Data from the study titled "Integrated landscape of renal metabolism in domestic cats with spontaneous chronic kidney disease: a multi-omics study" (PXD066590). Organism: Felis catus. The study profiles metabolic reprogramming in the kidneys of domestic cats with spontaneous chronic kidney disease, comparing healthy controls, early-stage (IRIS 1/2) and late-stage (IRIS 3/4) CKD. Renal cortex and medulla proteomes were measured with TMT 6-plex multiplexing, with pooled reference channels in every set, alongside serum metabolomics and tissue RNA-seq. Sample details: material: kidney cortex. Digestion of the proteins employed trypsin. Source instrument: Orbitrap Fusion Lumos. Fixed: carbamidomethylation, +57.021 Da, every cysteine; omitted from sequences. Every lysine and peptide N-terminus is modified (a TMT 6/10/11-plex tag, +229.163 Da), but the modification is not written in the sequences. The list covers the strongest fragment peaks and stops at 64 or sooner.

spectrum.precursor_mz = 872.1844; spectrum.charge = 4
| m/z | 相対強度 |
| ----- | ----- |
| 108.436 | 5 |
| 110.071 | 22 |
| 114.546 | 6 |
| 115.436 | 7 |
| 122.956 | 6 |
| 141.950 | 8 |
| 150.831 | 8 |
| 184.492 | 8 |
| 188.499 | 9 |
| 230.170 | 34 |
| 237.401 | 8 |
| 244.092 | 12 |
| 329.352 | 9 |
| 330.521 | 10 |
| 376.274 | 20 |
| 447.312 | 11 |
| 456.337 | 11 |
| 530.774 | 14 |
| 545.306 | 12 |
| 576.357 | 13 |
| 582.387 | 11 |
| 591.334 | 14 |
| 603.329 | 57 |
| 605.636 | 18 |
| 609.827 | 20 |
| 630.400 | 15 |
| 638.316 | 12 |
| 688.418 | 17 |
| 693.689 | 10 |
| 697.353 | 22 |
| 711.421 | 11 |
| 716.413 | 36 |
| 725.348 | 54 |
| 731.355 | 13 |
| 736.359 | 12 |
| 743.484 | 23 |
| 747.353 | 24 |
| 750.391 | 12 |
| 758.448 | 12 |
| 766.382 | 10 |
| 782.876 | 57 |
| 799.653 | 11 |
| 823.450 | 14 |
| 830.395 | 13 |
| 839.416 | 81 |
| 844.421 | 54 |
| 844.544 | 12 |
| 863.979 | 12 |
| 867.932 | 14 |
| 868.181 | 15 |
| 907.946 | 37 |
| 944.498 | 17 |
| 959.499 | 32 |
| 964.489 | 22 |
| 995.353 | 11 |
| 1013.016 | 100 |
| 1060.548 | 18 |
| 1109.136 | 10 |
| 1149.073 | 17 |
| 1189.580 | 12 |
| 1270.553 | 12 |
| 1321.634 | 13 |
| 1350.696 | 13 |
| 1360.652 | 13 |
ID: ASTNIQDTEGNTPLHLACDEERVEEAK (0.99)
Chemical formula: C139[13C]8H239N39[15N]2O54S
Mass error: -1.7 ppm
Bond coverage: 18 of 26
Source protein: Proteasome 26S subunit, non-ATPase 10 (PSMD10, A0ABI7XHB5)
Residues: 163-189
Neutral mass: 3484.708 Da
Residues whose order the peaks leave open: A1-N4, G10-N11, C18-D19, E21-E24
Annotated peaks:
m/z 376.274: y1
m/z 447.312: y2
m/z 576.357: y3
m/z 545.306: y7^2
m/z 609.827: y8^2
m/z 747.353: y10^2
m/z 782.876: y11^2
m/z 839.416: y12^2
m/z 907.946: y13^2
m/z 605.636: y13^3
m/z 964.489: y14^2
m/z 1013.016: y15^2
m/z 1149.073: y18^2
m/z 766.382: y18^3
m/z 1321.634: y21^2
m/z 603.329: b4
m/z 716.413: b5
m/z 959.499: b7
m/z 1060.548: b8
m/z 1189.580: b9
m/z 1360.652: b11
m/z 688.418: a5
m/z 867.932: precursor-17^4
m/z 244.092: internal QD
m/z 110.071: imm H
m/z 230.170: tag ion
m/z 868.181: precursor-17^4+i